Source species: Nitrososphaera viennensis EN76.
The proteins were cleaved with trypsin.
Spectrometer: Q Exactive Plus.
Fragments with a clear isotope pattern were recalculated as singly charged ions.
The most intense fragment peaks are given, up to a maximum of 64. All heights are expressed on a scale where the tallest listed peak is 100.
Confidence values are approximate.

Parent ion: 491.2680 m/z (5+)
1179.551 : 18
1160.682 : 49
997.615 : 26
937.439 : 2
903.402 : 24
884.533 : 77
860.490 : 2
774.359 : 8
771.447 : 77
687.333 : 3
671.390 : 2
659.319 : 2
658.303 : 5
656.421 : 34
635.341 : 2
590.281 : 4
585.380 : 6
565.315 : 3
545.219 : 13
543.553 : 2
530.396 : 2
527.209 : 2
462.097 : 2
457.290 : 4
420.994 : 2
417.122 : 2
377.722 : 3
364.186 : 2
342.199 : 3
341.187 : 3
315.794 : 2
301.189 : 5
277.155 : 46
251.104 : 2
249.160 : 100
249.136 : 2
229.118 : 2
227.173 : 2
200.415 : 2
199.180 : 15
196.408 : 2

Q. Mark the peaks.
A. y3 (301.189) | y4 (457.290) | y5 (585.380) | y6 (656.421) | y7 (771.447) | y8 (884.533) | y9 (997.615) | y10 (1160.682) | b2 (277.155) | b3 (364.186) | b6 (635.341) | b11 (1179.551) | b11++ (590.281) | a2 (249.160) | int. LI-CO (199.180) | int. LI (227.173) | int. ID (229.118) | int. YS (251.104) | int. DGDE (417.122)

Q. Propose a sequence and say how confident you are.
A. LYSGTIKDGDEIYLIDAKRPGK
Conf.: high

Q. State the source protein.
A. Elongation factor 2 (fusA, A0A060HQK7), residues 346 to 367.

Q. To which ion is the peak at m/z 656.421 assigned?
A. Ion: y6. m/z: 656.421. Corresponds to the last 6 residues (AKRPGK), charge 1+.

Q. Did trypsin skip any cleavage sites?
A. 2: after K7 and K18.